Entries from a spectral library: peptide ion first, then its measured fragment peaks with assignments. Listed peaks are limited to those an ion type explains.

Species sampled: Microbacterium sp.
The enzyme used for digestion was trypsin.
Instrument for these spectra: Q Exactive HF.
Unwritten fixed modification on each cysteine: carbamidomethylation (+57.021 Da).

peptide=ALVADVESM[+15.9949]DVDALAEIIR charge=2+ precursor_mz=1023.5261
157.134 342 a2+
171.112 110 int VA
175.118 347 y1+
185.129 999 b2+
284.197 480 b3+
286.140 493 int VAD
355.235 140 b4+
470.263 439 b5+
530.330 118 y4+
601.369 186 y5+
714.455 135 y6+
785.485 338 y7+
900.515 454 y8+
999.585 307 y9+
1114.602 323 y10+
1261.630 277 y11+
1284.684 420 y12-CH4SO+
1348.672 623 y12+
1413.720 331 y13-CH4SO+
1477.717 396 y13+
1576.793 176 y14+
1691.814 127 y15+
Reliability: secure

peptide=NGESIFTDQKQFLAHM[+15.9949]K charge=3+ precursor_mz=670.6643
144.077 418 a2+
155.045 346 b2-NH3+
172.071 999 b2+
230.149 138 y2-CH4SO+
256.092 107 int GES-H2O
274.103 85 int GES
284.087 349 b3-NH3+
294.149 438 y2+
301.115 693 b3+
367.208 111 y3-CH4SO+
370.135 228 b4-H2O+
371.119 310 b4-NH3+
431.208 308 y3+
438.247 129 y4-CH4SO+
502.243 287 y4+
615.325 229 y5+
762.394 222 y6+
873.425 85 y7-NH3+
890.457 128 y7+
Reliability: secure

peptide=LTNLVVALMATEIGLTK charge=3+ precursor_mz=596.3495
129.103 303 y1-H2O+
147.113 277 y1+
171.113 178 int VA
187.145 507 a2+
215.140 208 b2+
228.136 226 int NL
248.161 559 y2+
327.203 188 int NLV
329.184 281 b3+
361.246 203 y3+
418.267 541 y4+
531.351 657 y5+
660.388 176 y6+
761.446 600 y7+
832.469 999 y8+
963.526 276 y9+
Reliability: secure

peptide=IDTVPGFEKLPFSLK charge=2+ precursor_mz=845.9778
120.081 235 immonium F
129.102 336 y1-H2O+
147.113 86 y1+
201.124 176 a2+
229.118 452 b2+
312.155 536 b3-H2O+
330.166 617 b3+
332.160 58 int PFS
411.224 96 b4-H2O+
559.287 56 int PGFEK
591.348 365 y5+
672.373 193 int PGFEKL
704.441 79 y6+
1165.675 77 y10+
1262.721 999 y11+
Reliability: secure

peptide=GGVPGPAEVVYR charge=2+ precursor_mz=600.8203
84.045 162 immonium E-H2O
102.055 190 immonium E
136.076 673 immonium Y
175.119 570 y1+
417.229 330 y7++
536.315 353 y4+
665.361 363 y5+
833.452 411 y7+
890.473 999 y8+
987.521 979 y9+
Reliability: secure